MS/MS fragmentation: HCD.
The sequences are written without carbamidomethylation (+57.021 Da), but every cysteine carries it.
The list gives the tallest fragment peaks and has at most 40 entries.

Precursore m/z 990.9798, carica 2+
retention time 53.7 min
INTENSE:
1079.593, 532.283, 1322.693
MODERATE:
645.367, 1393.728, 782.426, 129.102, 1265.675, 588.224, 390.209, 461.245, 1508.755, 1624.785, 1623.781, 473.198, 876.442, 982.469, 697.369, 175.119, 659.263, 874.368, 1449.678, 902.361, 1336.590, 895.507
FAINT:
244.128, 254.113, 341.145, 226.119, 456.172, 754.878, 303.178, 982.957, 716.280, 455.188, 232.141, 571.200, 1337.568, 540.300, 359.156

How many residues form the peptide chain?
19 residues in total.

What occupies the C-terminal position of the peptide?
R, arginine.

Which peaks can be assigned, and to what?
175.119 is y(1), 232.141 is y(2), 244.128 is int DK, 303.178 is y(3), 341.145 is b(3)-NH3, 359.156 is int DKD, 390.209 is y(4), 455.188 is b(4)-H2O, 456.172 is b(4)-NH3, 461.245 is y(5), 473.198 is b(4), 532.283 is y(6), 540.300 is y(11)^2, 571.200 is b(5)-NH3, 588.224 is b(5), 645.367 is y(7), 659.263 is b(6), 697.369 is y(14)^2, 716.280 is b(7), 754.878 is y(15)^2, 782.426 is y(8), 874.368 is a(8), 876.442 is y(17)^2, 895.507 is y(9), 902.361 is b(8), 982.469 is parent-NH3^2, 1079.593 is y(11), 1265.675 is y(12), 1322.693 is y(13), 1336.590 is b(12), 1393.728 is y(14), 1449.678 is b(13), 1508.755 is y(15), 1623.781 is y(16), 1624.785 is y(16) 13C

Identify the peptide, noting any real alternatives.
NDKDDAGWSPLHIAASAGR
Estimated confidence: firm, 98%

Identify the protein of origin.
26S proteasome non-ATPase regulatory subunit 10 (PSMD10, O75832), residues 67 to 85.

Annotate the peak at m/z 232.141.
The signal at m/z 232.141 is annotated y(2): the last 2 residues (GR), charge 1+.

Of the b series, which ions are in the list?
b4, b5, b6, b7, b8, b12 and b13.

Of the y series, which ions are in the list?
y1, y2, y3, y4, y5, y6, y7, y8, y9, y11, y12, y13, y14, y15, y16 and y17.